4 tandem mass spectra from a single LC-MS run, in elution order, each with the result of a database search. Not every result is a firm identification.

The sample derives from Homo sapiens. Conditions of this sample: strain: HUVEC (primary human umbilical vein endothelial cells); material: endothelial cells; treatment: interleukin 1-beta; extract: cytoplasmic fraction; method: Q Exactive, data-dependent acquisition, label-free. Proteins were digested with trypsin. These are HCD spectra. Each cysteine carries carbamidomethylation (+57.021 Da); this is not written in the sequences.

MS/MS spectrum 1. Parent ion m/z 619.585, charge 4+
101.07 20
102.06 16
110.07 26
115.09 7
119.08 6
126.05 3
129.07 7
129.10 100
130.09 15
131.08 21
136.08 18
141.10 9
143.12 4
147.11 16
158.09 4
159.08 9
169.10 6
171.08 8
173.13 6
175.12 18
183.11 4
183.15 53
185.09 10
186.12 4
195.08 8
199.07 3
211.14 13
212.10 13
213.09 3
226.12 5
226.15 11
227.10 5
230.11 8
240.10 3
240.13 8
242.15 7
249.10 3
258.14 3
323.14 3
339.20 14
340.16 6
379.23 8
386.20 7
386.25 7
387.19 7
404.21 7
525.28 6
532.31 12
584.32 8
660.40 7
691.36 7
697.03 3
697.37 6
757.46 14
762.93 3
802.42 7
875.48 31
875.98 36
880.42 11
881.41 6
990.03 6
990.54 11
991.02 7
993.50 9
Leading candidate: SAPIQTQPEARPEAELPKKQEK
Assignment confidence: 90%
Next best: none close
Formula: C107H179N31O36
Intensity explained: 49%
Protein: Protein AHNAK2 (AHNAK2, Q8IVF2)
Stretches of unproven order: S1-A2, P3-Q5, T6-Q7, P8-L16, Q20-E21
Annotation: 147.11 is y_1, 404.21 is y_3, 532.31 is y_4, 660.40 is y_5, 757.46 is y_6, 379.23 is y_6++, 875.48 is y_15++, 990.03 is y_17++, 159.08 is b_2, 129.10 is y_1-H2O, 130.09 is y_1-NH3, 258.14 is y_2-H2O, 386.20 is y_3-H2O, 387.19 is y_3-NH3, 131.08 is a_2, 339.20 is int. PIQ, 101.07 is immonium Q, 102.06 is immonium E, 875.98 is y_15++ M+1, 990.54 is y_17++ M+1

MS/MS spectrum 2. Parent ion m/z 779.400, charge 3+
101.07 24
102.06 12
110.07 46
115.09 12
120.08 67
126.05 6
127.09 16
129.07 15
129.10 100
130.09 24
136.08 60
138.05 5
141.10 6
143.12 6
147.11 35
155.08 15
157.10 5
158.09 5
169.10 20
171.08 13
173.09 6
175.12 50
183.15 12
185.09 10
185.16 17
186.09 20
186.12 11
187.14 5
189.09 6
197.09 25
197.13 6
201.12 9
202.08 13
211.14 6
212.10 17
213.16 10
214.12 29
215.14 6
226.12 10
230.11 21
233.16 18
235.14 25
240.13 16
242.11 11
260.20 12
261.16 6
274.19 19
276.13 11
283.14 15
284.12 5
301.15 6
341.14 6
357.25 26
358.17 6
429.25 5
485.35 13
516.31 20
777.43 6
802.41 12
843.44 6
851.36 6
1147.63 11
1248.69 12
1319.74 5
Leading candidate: VNSTANAETQATSAFQTQKPLK at M+1
Assignment confidence: 75%
Next best: VNSTAN[+0.9840]AETQATSAFQTQKPLK (10%); other (15%)
Protein: Retinoblastoma-associated protein (RB1, P06400)
Annotation (best match): 147.11 is y_1, 260.20 is y_2, 357.25 is y_3, 485.35 is y_4, 1147.63 is y_10, 1248.69 is y_11, 1319.74 is y_12, 214.12 is b_2, 301.15 is b_3, 129.10 is y_1-H2O, 130.09 is y_1-NH3, 197.09 is b_2-NH3, 283.14 is b_3-H2O, 284.12 is b_3-NH3, 186.12 is a_2, 358.17 is int. QTQ, 101.07 is immonium Q, 102.06 is immonium E, 120.08 is immonium F

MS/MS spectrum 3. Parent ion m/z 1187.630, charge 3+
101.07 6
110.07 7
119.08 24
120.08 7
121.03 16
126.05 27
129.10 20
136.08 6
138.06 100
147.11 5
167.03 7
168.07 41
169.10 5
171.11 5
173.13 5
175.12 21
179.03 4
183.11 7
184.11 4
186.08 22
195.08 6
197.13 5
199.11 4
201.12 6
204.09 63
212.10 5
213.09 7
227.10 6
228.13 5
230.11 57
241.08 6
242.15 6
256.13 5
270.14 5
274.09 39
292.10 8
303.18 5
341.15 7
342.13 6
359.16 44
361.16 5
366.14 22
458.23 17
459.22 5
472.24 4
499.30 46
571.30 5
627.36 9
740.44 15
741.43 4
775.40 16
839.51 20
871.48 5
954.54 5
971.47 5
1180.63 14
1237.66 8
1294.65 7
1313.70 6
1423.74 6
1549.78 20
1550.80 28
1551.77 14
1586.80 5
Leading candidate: TQEVLQAVAEKVKEESQLPGTGGPEDVLQPVQR at M+1
Assignment confidence: 90%
Next best: none close
Formula: C153H255N43O54
Intensity explained: 38%
Protein: A-kinase anchor protein 12 (AKAP12, Q02952)
Stretches of unproven order: T1-Q2, Q6-L18, P19-T21, P24-E25, P30-V31
Annotation: 175.12 is y_1, 303.18 is y_2, 499.30 is y_4, 627.36 is y_5, 740.44 is y_6, 839.51 is y_7, 954.54 is y_8, 1180.63 is y_10, 1237.66 is y_11, 1294.65 is y_12, 1549.78 is y_15, 775.40 is y_15++, 230.11 is b_2, 359.16 is b_3, 458.23 is b_4, 571.30 is b_5, 212.10 is b_2-H2O, 213.09 is b_2-NH3, 341.15 is b_3-H2O, 342.13 is b_3-NH3, 242.15 is int. AVA, 256.13 is int. PGT, 101.07 is immonium Q

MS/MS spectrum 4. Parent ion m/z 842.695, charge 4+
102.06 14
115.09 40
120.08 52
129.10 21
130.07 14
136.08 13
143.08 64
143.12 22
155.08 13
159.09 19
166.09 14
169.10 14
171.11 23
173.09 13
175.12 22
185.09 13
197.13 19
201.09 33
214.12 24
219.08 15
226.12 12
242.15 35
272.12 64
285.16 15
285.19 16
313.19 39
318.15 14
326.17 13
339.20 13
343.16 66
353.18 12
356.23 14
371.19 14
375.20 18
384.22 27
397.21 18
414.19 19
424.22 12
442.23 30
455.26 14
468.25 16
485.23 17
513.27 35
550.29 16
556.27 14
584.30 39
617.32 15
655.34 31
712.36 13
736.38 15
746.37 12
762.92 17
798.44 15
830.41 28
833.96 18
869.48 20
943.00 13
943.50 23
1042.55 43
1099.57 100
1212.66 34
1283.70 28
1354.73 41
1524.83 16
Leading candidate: AAEAVAAAVGTGATTAAVM[+15.9949]AAAGIAAIGPAKELEAER
Assignment confidence: 99%
Next best: none close
Formula: C143H243N41O50S
Intensity explained: 73%
Protein: Microtubule-associated protein 1B (MAP1B, P46821)
Stretches of unproven order: V9-V18, G23-I24, P29-K31, L33-E34, A35-E36
Annotation: 175.12 is y_1, 375.20 is y_3, 617.32 is y_5, 746.37 is y_6, 1042.55 is y_9, 1099.57 is y_10, 550.29 is y_10++, 1212.66 is y_11, 1283.70 is y_12, 1354.73 is y_13, 1524.83 is y_15, 762.92 is y_15++, 798.44 is y_16++, 833.96 is y_17++, 869.48 is y_18++, 943.00 is y_19++, 143.08 is b_2, 272.12 is b_3, 343.16 is b_4, 442.23 is b_5, 513.27 is b_6, 584.30 is b_7, 655.34 is b_8, 424.22 is b_5-H2O, 115.09 is a_2, 143.12 is int. AV-CO, 155.08 is int. GP, 169.10 is int. PA, 171.11 is int. AV, 173.09 is int. AT, 201.09 is int. AE, 214.12 is int. AAA, 219.08 is int. M[+15.9949]A, 226.12 is int. GPA, 242.15 is int. AVA, 313.19 is int. AVAA, 318.15 is int. AVM[+15.9949], 339.20 is int. AIGP, 371.19 is int. AEAV, 102.06 is immonium E, 943.50 is y_19++ M+1